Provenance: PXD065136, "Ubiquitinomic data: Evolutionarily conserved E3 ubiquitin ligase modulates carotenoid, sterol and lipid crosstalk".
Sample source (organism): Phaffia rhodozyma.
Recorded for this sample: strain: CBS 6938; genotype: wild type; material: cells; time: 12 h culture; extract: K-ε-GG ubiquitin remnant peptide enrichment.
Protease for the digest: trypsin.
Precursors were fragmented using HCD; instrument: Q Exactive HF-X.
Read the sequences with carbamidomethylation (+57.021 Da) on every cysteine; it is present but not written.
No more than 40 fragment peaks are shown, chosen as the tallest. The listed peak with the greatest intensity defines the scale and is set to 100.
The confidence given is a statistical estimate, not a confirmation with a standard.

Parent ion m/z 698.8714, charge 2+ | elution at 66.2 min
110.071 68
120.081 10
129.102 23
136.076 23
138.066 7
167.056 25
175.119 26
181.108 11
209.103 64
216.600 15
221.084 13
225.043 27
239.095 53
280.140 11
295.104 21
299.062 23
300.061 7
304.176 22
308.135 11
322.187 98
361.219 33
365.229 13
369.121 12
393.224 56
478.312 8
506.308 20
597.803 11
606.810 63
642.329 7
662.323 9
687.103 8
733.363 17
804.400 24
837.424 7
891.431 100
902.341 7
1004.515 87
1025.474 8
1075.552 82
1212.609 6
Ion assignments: 175.119: y_1 +R, 361.219: y_3 +SV, 662.323: y_5 +WD, 733.363: y_6 +A, 804.400: y_7 +A, 891.431: y_8 +S, 1004.515: y_9 +I, 1075.552: y_10 +A, 1212.609: y_11 +H, 606.810: y_11++, 642.329: y_12++ +A, 322.187: b_3 +LAH, 393.224: b_4 +A, 506.308: b_5 +I, 597.803: y_11-H2O++, 304.176: b_3-H2O, 365.229: a_4, 478.312: a_5, 181.108: int. AH-CO, 209.103: int. AH, 280.140: int. AHA, 110.071: imm(H)
Best candidate: LAHAISAAWDSVR (99%)
Molecular formula: C62H97N19O18 | Calculated mass: 1395.7259 Da | Precursor mass error: +1.7 ppm | Explained intensity: 74% | Bond coverage: 10 of 12 | Protein: arginine--tRNA ligase (A0A0F7SHG0) | Taxon: Phaffia rhodozyma | Order not fixed by the main ion series: W9-D10, S11-V12